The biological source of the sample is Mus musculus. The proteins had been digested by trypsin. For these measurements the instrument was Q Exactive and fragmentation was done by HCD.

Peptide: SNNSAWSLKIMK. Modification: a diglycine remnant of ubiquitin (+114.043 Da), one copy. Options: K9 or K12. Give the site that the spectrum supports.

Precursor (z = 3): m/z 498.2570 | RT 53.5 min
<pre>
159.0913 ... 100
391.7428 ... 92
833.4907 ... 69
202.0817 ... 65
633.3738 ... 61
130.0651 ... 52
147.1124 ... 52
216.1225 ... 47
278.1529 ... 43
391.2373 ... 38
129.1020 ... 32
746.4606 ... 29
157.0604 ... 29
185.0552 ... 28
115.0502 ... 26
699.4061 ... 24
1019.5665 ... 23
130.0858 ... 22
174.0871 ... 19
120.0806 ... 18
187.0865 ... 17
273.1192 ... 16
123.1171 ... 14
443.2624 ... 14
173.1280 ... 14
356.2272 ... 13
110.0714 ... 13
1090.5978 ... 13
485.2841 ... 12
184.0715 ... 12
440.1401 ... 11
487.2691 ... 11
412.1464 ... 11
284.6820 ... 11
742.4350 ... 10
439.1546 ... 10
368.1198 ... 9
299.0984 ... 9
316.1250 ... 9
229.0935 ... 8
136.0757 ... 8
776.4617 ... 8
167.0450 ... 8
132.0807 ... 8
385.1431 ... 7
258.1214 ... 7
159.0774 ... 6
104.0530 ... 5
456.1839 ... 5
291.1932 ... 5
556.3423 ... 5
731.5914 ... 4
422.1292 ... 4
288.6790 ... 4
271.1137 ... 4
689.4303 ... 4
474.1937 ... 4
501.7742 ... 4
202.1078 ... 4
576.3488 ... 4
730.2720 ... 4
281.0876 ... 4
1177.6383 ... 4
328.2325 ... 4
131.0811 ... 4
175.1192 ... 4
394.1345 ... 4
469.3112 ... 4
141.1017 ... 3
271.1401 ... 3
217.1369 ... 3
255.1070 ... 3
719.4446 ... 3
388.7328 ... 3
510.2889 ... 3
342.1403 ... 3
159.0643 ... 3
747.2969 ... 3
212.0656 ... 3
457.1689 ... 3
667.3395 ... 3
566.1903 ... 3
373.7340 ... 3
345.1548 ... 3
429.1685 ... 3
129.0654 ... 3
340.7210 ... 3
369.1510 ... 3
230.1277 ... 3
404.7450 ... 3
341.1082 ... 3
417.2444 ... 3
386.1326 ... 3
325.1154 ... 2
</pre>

On the basis of y1 at 147.1124, y2 at 278.1529 and y3 at 391.2373, the site that fits is K9, not K12. Site assignment: K9 (SNNSAWSLK[GG]IMK).

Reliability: confident, 99%
Matched peaks: y1 = 147.1124; y2 = 278.1529; y3 = 391.2373; y4 = 633.3738; y5 = 746.4606; y5++ = 373.7340; y6 = 833.4907; y6++ = 417.2444; y7 = 1019.5665; y7++ = 510.2889; y8 = 1090.5978; y9 = 1177.6383; b2 = 202.0817; b3 = 316.1250; b5 = 474.1937; y1-H2O = 129.1020; y1-NH3 = 130.0858; y7-NH3++ = 501.7742; b2-H2O = 184.0715; b2-NH3 = 185.0552; b3-NH3 = 299.0984; b4-H2O = 385.1431; b4-NH3 = 386.1326; b5-H2O = 456.1839; b5-NH3 = 457.1689; b7-NH3 = 730.2720; a2 = 174.0871; internal SA-CO = 131.0811; internal SA = 159.0774; internal NN = 229.0935; internal AW-CO = 230.1277; internal NSA-H2O = 255.1070; internal AW = 258.1214; internal NSA = 273.1192; internal LK[GG]-CO = 328.2325; internal SAW = 345.1548; internal LK[GG] = 356.2272; internal SLK[GG] = 443.2624; internal LK[GG]I = 469.3112; internal K[GG]IM = 487.2691; internal SLK[GG]I = 556.3423; imm M = 104.0530; imm W = 159.0913